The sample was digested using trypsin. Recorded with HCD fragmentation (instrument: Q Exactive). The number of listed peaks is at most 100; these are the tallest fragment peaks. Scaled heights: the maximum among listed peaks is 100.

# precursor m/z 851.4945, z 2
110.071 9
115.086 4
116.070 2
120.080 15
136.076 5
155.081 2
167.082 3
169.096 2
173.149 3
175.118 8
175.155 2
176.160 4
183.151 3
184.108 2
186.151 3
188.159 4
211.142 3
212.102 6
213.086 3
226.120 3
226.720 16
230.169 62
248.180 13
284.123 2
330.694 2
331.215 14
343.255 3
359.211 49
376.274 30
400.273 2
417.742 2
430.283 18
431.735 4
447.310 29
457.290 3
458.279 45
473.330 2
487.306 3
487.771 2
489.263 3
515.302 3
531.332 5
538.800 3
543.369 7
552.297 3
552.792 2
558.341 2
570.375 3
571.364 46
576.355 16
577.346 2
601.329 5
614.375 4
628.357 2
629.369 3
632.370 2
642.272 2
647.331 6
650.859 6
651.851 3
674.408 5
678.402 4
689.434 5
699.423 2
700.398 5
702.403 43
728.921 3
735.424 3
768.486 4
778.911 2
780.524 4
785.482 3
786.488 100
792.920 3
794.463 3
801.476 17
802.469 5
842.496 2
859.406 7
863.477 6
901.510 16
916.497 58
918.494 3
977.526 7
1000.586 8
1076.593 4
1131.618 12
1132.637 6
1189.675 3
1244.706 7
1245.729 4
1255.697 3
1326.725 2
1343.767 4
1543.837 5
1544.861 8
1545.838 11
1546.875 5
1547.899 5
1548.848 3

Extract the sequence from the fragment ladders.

The neutral mass is 1700.974 Da for the 2+ precursor at m/z 851.4945.

The y series goes from the C-terminus, and its starting value is water plus a proton (19.018):
y1 376.274: +357.256 = K(+229.16)
y2 447.310: +71.036 = A
y3 576.355: +129.045 = E
y4 689.434: +113.079 = L/I
y5 786.488: +97.054 = P
y6 901.510: +115.022 = D
y7 1000.586: +99.076 = V
y8 1131.618: +131.032 = M
y9 1244.706: +113.088 = L/I
y10 1343.767: +99.061 = V
Difference between MH+ and the last y ion: 358.21 = E with the terminal +229.16

In the b series, reading runs from the N-terminus and begins at a proton (1.007):
b1 359.211: +358.204 = E with the terminal +229.16
b2 458.279: +99.068 = V
b3 571.364: +113.085 = L/I
b4 702.403: +131.039 = M
b5 801.476: +99.073 = V
b6 916.497: +115.021 = D
b? 1326.725: +410.228 = an open gap
Spacing between the final b ion and MH+ minus water: 357.25 = K(+229.16)

The matching peptide is (+229.16)-EVIMVDPLEAK(+229.16); 1700.979 Da is its calculated mass. Caveat: nothing in these steps tells L from I.

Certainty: confident
Marked peaks:
183.151  int(PL-CO)
211.142  int(PL)
213.086  int(DP)
230.169  cleaved tag
331.215  a1
359.211  b1
376.274  y1
430.283  a2
447.310  y2
458.279  b2
543.369  a3
558.341  y3-H2O
571.364  b3
576.355  y3
674.408  a4
689.434  y4
702.403  b4
768.486  y5-H2O
786.488  y5
801.476  b5
802.469  b5 isotope
842.496  precursor-H2O++
901.510  y6
916.497  b6
1000.586  y7
1131.618  y8
1132.637  y8 isotope
1244.706  y9
1245.729  y9 isotope
1326.725  b10
1343.767  y10